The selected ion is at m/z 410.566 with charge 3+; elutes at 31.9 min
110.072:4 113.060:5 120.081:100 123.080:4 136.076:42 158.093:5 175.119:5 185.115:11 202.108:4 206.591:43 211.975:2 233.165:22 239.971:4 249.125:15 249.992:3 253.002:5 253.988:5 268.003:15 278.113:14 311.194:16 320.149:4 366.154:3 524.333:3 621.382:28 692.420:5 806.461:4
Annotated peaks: y_1 +R 175.119, y_4 +LHV 524.333, y_5 +P 621.382, y_5^2 311.194, y_6 +A 692.420, y_7 +N 806.461, y_1-NH3 158.093, a_2 233.165, int(YN) 278.113, Imm-H 110.072, Imm-F 120.081, Imm-Y 136.076
Shortlist:
* FLYNAPLHVR | almost certain
Modified residues: none | Calculated mass: 1228.6717 Da | Matched intensity: 67% | Cleavages seen: 5 of 9 | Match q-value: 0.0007 | Protein match: Large ribosomal subunit protein uL24 (rpl24, Q8U010) | Residues: 14-23 | Protein's organism: Pyrococcus furiosus | Measured neutral mass: 1228.676 Da | Order taken from the database: F1-Y3, L7-V9

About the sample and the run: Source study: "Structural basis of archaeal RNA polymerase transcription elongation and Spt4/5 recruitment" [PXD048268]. Source organism: Pyrococcus furiosus. Protease: trypsin. The instrument was Q Exactive HF.